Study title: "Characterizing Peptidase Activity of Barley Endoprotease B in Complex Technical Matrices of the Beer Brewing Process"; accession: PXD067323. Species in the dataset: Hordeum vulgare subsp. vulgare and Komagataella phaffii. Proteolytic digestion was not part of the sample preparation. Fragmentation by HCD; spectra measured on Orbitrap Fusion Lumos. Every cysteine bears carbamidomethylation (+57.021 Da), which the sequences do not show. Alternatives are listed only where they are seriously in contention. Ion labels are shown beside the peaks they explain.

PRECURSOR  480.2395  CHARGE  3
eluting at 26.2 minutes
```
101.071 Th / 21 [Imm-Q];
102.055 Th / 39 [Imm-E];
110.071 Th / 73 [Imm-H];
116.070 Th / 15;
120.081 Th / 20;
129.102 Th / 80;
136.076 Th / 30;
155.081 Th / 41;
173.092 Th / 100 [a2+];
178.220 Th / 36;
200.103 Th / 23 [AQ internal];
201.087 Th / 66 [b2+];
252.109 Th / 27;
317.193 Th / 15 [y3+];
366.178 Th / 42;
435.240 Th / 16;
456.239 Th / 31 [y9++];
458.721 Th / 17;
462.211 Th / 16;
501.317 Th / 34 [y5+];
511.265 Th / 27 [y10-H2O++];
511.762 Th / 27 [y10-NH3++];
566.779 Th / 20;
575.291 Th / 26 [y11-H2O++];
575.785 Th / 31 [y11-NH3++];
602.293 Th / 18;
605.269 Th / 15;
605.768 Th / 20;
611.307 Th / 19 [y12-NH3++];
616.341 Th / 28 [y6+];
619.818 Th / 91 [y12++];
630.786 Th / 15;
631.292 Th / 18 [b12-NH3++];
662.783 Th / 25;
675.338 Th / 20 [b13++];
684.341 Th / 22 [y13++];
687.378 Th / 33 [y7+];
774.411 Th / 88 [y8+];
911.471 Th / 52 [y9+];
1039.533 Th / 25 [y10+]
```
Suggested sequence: AEAQQHSADAIRAA
Confidence: 0.99
Backbone bonds with an ion: 10 of 13
Neutral mass: 1437.697 Da
Stretches of unproven order: A3-Q4, A10-I11, R12-A13